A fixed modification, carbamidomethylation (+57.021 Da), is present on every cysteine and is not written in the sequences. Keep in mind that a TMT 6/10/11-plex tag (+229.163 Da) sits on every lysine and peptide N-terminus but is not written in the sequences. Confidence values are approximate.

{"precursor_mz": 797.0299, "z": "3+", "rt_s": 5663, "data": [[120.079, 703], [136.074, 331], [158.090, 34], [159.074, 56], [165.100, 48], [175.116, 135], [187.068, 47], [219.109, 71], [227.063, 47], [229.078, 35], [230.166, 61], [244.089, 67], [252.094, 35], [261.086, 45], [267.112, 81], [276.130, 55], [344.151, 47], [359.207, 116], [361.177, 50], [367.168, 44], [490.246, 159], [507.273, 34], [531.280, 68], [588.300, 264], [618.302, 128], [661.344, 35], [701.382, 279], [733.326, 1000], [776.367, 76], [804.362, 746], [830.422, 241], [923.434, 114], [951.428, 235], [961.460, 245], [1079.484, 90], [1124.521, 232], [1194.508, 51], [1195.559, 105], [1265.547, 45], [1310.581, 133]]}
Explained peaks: 120.079 -> imm. F, 136.074 -> imm. Y, 158.090 -> y1-NH3, 159.074 -> internal DA-CO, 175.116 -> y1, 187.068 -> internal DA, 219.109 -> internal AF, 230.166 -> whole tag, 244.089 -> internal QD, 261.086 -> internal ME, 276.130 -> internal FQ, 344.151 -> y3-NH3, 359.207 -> b1, 361.177 -> y3, 490.246 -> b2, 531.280 -> y5, 588.300 -> y6, 618.302 -> b3, 701.382 -> y7, 733.326 -> b4, 776.367 -> a5, 804.362 -> b5, 830.422 -> y8, 923.434 -> a6, 951.428 -> b6, 961.460 -> y9, 1079.484 -> b7, 1124.521 -> y10, 1194.508 -> b8, 1195.559 -> y11, 1265.547 -> b9, 1310.581 -> y12
Best match: EMQDAFQN(deam)AYMELGGLGER
Estimated probability: 99%
Modified residues: deamidation on N8
Calculated mass: 2388.0929 Da

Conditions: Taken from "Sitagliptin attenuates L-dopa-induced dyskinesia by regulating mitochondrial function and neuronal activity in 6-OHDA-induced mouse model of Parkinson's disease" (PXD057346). Sample: Mus musculus. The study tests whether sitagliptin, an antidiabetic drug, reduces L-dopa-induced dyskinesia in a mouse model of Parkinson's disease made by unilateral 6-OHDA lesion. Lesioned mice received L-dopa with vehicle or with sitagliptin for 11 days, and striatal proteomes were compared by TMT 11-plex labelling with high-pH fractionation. Recorded for this sample: run type: fraction series; material: striatum; mixed conditions: vehicle + L-dopa and sitagliptin + L-dopa; fraction: fraction 07. The digest was prepared with trypsin. Fragmentation: HCD; instrument: Orbitrap Exploris 240.